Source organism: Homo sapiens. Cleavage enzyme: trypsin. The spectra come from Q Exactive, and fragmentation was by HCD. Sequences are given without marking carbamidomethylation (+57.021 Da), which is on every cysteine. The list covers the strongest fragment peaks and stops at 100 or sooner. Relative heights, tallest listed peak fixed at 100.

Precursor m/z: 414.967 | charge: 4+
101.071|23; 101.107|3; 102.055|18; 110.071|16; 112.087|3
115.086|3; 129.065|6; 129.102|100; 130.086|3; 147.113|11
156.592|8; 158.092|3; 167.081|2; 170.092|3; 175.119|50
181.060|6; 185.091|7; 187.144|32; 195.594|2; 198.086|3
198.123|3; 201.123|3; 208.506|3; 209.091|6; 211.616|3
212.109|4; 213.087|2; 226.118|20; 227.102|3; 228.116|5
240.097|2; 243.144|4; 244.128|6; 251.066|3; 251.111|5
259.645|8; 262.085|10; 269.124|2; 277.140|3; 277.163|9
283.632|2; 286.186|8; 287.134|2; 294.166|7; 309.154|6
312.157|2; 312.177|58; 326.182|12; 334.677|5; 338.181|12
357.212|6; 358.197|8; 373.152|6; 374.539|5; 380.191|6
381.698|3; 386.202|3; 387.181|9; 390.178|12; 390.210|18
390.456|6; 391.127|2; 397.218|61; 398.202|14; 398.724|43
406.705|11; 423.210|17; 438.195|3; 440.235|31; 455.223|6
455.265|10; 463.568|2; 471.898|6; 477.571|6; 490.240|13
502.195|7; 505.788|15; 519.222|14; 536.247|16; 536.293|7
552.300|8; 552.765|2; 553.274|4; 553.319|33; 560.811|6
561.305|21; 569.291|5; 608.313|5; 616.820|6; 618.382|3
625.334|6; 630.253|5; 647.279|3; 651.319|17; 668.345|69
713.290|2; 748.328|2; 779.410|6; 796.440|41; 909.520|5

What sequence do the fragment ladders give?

The 4+ precursor at m/z 414.967 corresponds to a neutral mass of 1655.839 Da.

y ladder (C-terminus first), start = water + proton (19.018):
y1 175.119: +156.101 = R
y2 312.177: +137.058 = H
y3 440.235: +128.058 = Q
y4 553.319: +113.084 = L/I
y5 668.345: +115.026 = D
y6 796.440: +128.095 = K
y7 909.520: +113.080 = L/I
From the final y ion to the whole peptide (MH+): 747.33 = an open gap

We read the b series from the N-terminus, starting from a proton (1.007):
b2 243.144: +242.137 = possibly E + L/I, or K + N
b3 390.178: +147.034 = M(+15.99)
b4 519.222: +129.044 = E
b5 647.279: +128.057 = Q
b6 748.328: +101.049 = T

That gives <242.137>M(ox)EQTLKDLQHR; these steps do not settle the rest. Read L as L or I.

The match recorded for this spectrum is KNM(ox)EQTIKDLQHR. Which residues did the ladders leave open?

242.137: KN, 242.138 by calculation
Calculated mass 1655.841 Da; observed 1655.839 Da.

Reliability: 99%
Fragment matches: 101.07 is Q immonium | 101.11 is a1 | 102.06 is E immonium | 110.07 is H immonium | 112.09 is R-NH3 immonium | 156.59 is y2^2+ | 158.09 is y1-NH3 | 175.12 is y1 | 195.59 is b3^2+ | 212.11 is y3-NH3^2+ | 226.12 is b2-NH3 | 243.14 is b2 | 244.13 is int(KD) | 251.11 is b4-H2O^2+ | 262.09 is int(NM(ox)) | 277.16 is y4^2+ | 294.17 is y2-H2O | 312.18 is y2 | 326.18 is b3-CH4SO | 334.68 is y5^2+ | 357.21 is int(IKD) | 373.15 is b3-NH3 | 390.18 is b3 | 390.21 is y6-NH3^2+ | 391.13 is int(NM(ox)E) | 398.72 is y6^2+ | 423.21 is y3-NH3 | 440.24 is y3 | 455.22 is b4-CH4SO | 455.27 is y7^2+ | 502.20 is b4-NH3 | 505.79 is y8^2+ | 519.22 is b4 | 536.29 is y4-NH3 | 552.77 is b9^2+ | 553.32 is y4 | 560.81 is y9-H2O^2+ | 561.31 is y9-NH3^2+ | 625.33 is y10-H2O^2+ | 630.25 is b5-NH3 | 647.28 is b5 | 651.32 is y5-NH3 | 668.35 is y5 | 748.33 is b6 | 779.41 is y6-NH3 | 796.44 is y6 | 909.52 is y7